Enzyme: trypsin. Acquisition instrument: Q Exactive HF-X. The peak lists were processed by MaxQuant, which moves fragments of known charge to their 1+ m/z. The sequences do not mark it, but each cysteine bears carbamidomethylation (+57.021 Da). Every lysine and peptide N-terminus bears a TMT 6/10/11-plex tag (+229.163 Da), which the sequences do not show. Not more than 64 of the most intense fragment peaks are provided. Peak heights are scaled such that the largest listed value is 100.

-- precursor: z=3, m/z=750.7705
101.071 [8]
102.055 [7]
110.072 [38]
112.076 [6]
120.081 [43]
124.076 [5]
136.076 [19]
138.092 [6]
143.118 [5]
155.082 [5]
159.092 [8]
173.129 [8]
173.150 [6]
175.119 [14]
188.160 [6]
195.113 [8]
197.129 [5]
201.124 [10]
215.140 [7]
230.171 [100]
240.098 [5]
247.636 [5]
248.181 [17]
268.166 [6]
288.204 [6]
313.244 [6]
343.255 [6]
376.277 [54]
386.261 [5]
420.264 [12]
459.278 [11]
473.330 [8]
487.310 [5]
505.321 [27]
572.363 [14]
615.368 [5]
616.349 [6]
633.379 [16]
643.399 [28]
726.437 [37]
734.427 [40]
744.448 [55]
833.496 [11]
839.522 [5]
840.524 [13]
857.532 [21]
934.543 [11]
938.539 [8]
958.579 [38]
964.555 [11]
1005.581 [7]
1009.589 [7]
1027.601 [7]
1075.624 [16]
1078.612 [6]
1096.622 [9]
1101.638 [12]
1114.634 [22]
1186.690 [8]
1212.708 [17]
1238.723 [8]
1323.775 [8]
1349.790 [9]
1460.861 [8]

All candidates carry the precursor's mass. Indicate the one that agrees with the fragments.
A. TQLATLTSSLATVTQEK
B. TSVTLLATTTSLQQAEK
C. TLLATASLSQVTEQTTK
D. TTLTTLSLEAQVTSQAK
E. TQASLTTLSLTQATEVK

A fits best. Per candidate, the matched b and y ions number 13 for A, 2 for B, 1 for C, 1 for D and 3 for E.

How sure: 0.99
Labelled peaks: 230.171: tag ion; 744.448: b5; 376.277: y1; 734.427: y4; 958.579: b7; 726.437: b5-H2O; 643.399: b4; 505.321: y2; 1114.634: b9-H2O; 857.532: b6; 633.379: y3; 572.363: b3; 1101.638: y8-NH3; 934.543: y6; 459.278: b2; 833.496: y5; 201.124: internal-SL; 173.129: internal-SL-CO; 101.071: imm Q; 1027.601: b8-H2O; 102.055: imm E; 1005.581: y7; 215.140: internal-TL; 616.349: y3-NH3; 197.129: internal-TL-H2O; 487.310: y2-H2O; 839.522: b6-H2O; 615.368: y3-H2O